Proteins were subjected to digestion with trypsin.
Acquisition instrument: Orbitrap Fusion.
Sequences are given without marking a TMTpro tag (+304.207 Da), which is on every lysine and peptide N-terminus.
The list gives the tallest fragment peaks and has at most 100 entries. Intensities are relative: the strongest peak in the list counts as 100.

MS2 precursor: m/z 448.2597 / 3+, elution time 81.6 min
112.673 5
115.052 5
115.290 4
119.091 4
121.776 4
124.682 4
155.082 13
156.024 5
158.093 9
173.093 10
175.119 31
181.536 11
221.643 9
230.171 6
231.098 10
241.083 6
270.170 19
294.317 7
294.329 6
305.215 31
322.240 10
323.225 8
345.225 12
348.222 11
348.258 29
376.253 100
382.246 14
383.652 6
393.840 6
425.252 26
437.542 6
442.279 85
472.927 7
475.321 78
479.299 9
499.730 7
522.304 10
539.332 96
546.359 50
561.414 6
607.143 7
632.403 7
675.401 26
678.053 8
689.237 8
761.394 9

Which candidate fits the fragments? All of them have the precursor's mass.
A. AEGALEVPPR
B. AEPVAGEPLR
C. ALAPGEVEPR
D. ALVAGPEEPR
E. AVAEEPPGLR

Option E, AVAEEPPGLR.

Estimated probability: 99%
Ion assignments:
y1 175.119
y3 345.225
y4 442.279
y4^2+ 221.643
y5 539.332
y5^2+ 270.170
b1 376.253
b2 475.321
b3 546.359
b4 675.401
y1-17 158.093
y4-17 425.252
y5-17 522.304
a1 348.258
int PG 155.082
intact tag 305.215